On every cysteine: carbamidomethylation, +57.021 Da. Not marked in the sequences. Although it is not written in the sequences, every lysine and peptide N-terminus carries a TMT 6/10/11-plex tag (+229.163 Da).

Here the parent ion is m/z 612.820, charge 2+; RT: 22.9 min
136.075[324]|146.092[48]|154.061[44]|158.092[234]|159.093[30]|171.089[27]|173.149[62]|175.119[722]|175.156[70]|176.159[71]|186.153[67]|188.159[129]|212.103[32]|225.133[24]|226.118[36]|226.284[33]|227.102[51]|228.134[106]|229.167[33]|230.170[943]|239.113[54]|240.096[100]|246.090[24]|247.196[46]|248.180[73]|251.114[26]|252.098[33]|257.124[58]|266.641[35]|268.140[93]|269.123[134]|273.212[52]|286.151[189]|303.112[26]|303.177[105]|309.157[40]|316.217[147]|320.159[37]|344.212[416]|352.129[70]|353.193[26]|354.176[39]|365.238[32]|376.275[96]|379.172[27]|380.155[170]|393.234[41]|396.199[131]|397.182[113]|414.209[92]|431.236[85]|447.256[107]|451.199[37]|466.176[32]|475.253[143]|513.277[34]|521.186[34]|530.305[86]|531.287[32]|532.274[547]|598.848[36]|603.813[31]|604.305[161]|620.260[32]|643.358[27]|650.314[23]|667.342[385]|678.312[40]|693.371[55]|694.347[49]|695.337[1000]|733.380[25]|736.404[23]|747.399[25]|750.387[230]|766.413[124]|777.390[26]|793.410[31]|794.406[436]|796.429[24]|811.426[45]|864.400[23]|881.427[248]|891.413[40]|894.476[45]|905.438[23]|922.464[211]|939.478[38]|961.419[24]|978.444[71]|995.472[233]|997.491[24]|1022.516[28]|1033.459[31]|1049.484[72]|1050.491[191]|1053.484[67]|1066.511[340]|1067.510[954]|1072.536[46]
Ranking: {"NMGYVQQR": "confident, 99%"}
Modifications: only the fixed ones | Theoretical neutral mass: 1223.6284 Da | Share of listed intensity explained: 61% | Bond coverage: 7 of 7 | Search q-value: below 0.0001 | Source protein: Mitotic checkpoint protein BUB3 (BUB3, O43684) | Location: 166-173 | Organism: Homo sapiens | Order not fixed by the main ion series: none
Fragment matches: b4 at 695.337, intact tag at 230.170, y1 at 175.119, b3 at 532.274, b5 at 794.406, b1 at 344.212, a4 at 667.342, immonium Y at 136.075, y7 at 881.427, y1-NH3 at 158.092, y6 at 750.387, b6 at 922.464, y2-NH3 at 286.151, parent-NH3++ at 604.305, a1 at 316.217, b2 at 475.253, a5 at 766.413, a2 at 447.256, int. VQ at 228.134, y2 at 303.177, y3-NH3 at 414.209, y4 at 530.305, y3 at 431.236, int. MGY at 352.129, int. QQ at 257.124, y5 at 693.371, b4-NH3 at 678.312, int. MGYV at 451.199, int. GYV at 320.159, y4-NH3 at 513.277, parent-H2O++ at 603.813, b6-NH3 at 905.438, y7-NH3 at 864.400

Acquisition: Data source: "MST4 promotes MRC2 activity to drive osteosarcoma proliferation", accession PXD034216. Sample origin: Homo sapiens. The sample: strain: SaOS-2; material: osteosarcoma cells; tmt mix: MST4 overexpression and empty vector control, three replicates each. Protein cleavage by trypsin. Instrument: Orbitrap Fusion (fragmentation by HCD).